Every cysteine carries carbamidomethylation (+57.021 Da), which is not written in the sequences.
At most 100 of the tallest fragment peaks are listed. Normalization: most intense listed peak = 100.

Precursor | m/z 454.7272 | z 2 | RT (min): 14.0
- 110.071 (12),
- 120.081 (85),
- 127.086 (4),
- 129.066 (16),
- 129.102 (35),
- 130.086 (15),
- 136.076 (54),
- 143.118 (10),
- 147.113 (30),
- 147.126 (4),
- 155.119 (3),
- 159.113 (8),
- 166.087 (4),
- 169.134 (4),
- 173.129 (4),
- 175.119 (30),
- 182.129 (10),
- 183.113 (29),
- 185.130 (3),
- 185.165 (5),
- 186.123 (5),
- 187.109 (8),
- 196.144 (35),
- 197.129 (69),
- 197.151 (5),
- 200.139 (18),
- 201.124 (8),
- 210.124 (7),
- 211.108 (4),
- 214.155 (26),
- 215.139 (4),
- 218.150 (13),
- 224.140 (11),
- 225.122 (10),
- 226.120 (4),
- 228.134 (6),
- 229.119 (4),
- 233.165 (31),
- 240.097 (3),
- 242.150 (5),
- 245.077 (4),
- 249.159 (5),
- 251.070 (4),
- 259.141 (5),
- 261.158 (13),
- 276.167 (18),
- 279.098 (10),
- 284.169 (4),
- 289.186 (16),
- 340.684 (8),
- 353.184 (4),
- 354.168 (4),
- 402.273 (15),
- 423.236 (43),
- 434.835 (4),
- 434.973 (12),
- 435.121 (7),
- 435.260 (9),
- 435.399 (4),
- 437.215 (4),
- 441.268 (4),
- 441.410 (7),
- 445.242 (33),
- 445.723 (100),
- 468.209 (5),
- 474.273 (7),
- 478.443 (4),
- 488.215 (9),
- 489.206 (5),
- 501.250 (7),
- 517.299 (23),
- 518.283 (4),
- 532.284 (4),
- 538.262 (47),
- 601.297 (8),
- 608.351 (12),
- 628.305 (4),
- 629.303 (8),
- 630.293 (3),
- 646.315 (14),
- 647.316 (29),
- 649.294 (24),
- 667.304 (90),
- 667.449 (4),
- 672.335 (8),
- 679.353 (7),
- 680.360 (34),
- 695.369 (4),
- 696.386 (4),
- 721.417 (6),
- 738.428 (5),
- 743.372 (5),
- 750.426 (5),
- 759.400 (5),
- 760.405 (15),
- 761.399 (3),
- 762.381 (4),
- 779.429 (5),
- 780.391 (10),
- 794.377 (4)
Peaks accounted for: 175.119: y_1 +R; 276.167: y_2 +T; 423.236: y_3 +F; 538.262: y_4 +D; 667.304: y_5 +E; 780.391: y_6 +I; 242.150: b_2 +QI; 259.141: y_2-17; 649.294: y_5-18; 762.381: y_6-18; 224.140: b_2-18; 225.122: b_2-17; 353.184: b_3-18; 354.168: b_3-17; 468.209: b_4-18; 214.155: a_2; 445.723: parent-18^2; 120.081: Imm-F
Sequence: QIEDFTR, probability 99%
Formula: C39H61N11O14 | Precursor mass error: -0.1 ppm | Backbone bonds with an ion: 6 of 6 | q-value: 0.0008
Probably mixed in: QVYDIAAK [z=2] - 147.113: y_1; 218.150: y_2; 228.134: b_2; 289.186: y_3; 402.273: y_4; 517.299: y_5; 680.360: y_6; 779.429: y_7

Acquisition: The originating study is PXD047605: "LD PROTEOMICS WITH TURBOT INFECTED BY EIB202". Sample origin: Scophthalmus maximus. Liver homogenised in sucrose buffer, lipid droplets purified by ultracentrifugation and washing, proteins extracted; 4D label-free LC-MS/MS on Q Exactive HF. The sample: material: liver lipid droplets; time: 48 hours post-injection; treatment: PBS injection (control). For digestion, trypsin was used. The fragmentation method was HCD, and the measurements were made on Q Exactive HF.